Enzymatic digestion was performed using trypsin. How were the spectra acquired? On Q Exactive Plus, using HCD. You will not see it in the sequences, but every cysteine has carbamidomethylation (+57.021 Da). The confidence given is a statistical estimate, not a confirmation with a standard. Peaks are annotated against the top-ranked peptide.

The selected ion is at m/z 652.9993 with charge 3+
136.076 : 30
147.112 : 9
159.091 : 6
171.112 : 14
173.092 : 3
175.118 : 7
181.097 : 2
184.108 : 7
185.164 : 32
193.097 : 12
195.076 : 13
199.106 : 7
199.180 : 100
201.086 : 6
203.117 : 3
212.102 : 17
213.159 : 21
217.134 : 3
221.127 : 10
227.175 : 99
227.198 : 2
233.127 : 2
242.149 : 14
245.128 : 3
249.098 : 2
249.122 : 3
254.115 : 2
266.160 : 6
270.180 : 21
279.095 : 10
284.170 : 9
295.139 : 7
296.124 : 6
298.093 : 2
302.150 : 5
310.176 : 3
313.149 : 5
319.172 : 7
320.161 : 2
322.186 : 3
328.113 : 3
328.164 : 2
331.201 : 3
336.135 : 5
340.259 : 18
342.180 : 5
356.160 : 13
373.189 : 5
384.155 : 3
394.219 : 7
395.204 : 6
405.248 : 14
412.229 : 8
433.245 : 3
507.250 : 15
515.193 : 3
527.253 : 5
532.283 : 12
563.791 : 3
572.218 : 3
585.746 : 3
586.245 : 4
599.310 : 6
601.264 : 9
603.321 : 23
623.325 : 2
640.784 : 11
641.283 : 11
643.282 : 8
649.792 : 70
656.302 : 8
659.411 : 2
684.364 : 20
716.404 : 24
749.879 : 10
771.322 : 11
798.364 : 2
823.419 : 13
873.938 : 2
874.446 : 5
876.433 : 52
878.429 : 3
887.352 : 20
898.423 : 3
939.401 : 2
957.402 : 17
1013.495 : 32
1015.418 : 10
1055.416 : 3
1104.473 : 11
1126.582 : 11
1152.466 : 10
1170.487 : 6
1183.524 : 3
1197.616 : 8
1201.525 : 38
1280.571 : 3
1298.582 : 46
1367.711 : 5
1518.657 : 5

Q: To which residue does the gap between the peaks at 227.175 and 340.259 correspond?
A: For a gap of 113.084, the match is leucine or isoleucine (L/I), with residue mass 113.084.

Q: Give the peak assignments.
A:
147.112	y1
284.170	y2
412.229	y3
527.253	y4
656.302	y5
771.322	y6
957.402	y7
1104.473	y8
1201.525	y9
601.264	y9^2
1298.582	y10
649.792	y10^2
1518.657	y12
227.175	b2
340.259	b3
659.411	b6
266.160	y2-H2O
394.219	y3-H2O
395.204	y3-NH3
939.401	y7-H2O
1183.524	y9-H2O
1280.571	y10-H2O
640.784	y10-H2O^2
641.283	y10-NH3^2
199.180	a2
185.164	LV-CO internal
213.159	LV internal
217.134	PF-CO internal
245.128	PF internal
270.180	LVG internal
320.161	VGY internal
342.180	PPF internal
433.245	LVGY internal
643.282	PPFWD internal
136.076	immonium Y
159.091	immonium W

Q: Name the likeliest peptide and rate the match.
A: ILLVGYPPFWDEDQHK
Chance of being right: 99%
Runners-up: none in contention

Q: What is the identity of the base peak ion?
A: m/z 199.180 is a2: the first 2 residues (IL), charge 1+, minus CO.